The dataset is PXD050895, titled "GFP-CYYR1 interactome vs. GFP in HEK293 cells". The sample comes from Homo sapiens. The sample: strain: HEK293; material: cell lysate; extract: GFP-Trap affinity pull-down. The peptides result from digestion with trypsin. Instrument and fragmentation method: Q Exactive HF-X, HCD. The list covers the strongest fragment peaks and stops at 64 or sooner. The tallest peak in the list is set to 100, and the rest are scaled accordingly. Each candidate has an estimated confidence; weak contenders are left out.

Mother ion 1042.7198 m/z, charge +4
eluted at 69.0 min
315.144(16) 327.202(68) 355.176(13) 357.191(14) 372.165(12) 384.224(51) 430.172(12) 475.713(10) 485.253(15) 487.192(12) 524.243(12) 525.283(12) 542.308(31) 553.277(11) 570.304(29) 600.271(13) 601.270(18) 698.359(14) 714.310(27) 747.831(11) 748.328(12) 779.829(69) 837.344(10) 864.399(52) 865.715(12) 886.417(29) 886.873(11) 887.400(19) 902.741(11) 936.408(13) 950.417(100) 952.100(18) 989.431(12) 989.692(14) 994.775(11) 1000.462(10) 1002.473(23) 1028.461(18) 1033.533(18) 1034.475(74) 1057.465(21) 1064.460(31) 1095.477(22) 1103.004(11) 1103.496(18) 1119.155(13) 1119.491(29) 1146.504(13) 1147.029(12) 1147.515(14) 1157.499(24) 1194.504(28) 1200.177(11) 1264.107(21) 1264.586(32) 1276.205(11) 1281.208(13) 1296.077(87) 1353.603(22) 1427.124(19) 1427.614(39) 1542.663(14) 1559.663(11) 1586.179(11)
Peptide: NVLGWQDANSTEFDPTTSHPVVVDMPEHNPGQM[Oxidation]GGTMR 65%; NVLGWQDANSTEFDPTTSHPVVVDMPEHNPGQMGGTM[Oxidation]R 30%
The fragments leave the site open.
Organism: Homo sapiens
Measured neutral mass: 4166.850 Da
Fragment matches under the best match: internal WQ 315.144; b3 327.202; internal LGW 357.191; internal GWQ 372.165; b4 384.224; internal WQD 430.172; y9²⁺ 475.713; internal LGWQ 485.253; internal GWQD 487.192; internal PTTSH 524.243; a5 542.308; b5-NH3 553.277; b5 570.304; y11²⁺ 601.270; b6 698.359; y13²⁺ 714.310; y14-CH4SO²⁺ 747.831; y14-CH4SO²⁺ M+1 748.328; y14²⁺ 779.829; y15²⁺ 837.344; y24³⁺ 864.399; y9-CH4SO 886.417; y16²⁺ 886.873; y25³⁺ 902.741; y17²⁺ 936.408; y9 950.417; y27³⁺ 994.775; y10-CH4SO 1000.462; y19-CH4SO²⁺ 1002.473; y28³⁺ 1028.461; y19²⁺ 1034.475; y29³⁺ 1057.465; y10 1064.460; y30³⁺ 1095.477; y20²⁺ 1103.004; y20²⁺ M+1 1103.496; y31³⁺ 1119.155; y31³⁺ M+1 1119.491; y21²⁺ 1146.504; y32³⁺ 1157.499; y33³⁺ 1200.177; y35³⁺ 1281.208; y24²⁺ 1296.077; y25²⁺ 1353.603; y26²⁺ 1427.124; y13 1427.614; b14-H2O 1559.663